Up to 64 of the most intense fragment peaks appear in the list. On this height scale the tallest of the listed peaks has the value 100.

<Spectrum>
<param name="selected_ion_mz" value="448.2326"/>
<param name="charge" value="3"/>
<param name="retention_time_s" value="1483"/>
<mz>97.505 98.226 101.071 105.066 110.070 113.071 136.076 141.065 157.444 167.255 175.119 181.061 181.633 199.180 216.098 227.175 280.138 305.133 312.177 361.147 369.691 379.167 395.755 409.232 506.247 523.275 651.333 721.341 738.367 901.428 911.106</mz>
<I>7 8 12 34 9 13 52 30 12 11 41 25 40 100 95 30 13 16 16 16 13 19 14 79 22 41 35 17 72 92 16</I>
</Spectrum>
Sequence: LLSQYSQNPHR (confidence 0.99)
PTMs: none; Error: -2.2 ppm; Explained intensity: 73%; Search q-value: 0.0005; Order taken from the database: S3-Q4
Fragment annotation: {"101.07": "Q immonium", "110.07": "H immonium", "136.08": "Y immonium", "175.12": "y1", "199.18": "a2", "216.10": "internal SQ", "227.18": "b2", "312.18": "y2", "369.69": "y6++", "409.23": "y3", "506.25": "y4-NH3", "523.28": "y4", "651.33": "y5", "721.34": "y6-NH3", "738.37": "y6", "901.43": "y7"}

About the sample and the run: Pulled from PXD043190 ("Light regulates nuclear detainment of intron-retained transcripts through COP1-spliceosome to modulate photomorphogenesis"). Sample from Arabidopsis thaliana. Sample details: genotype: DCS3 overexpression (HA tag); treatment: immunoprecipitation bait DCS3 (HA tag). The enzyme used for digestion was trypsin. These are HCD spectra acquired on Orbitrap Fusion.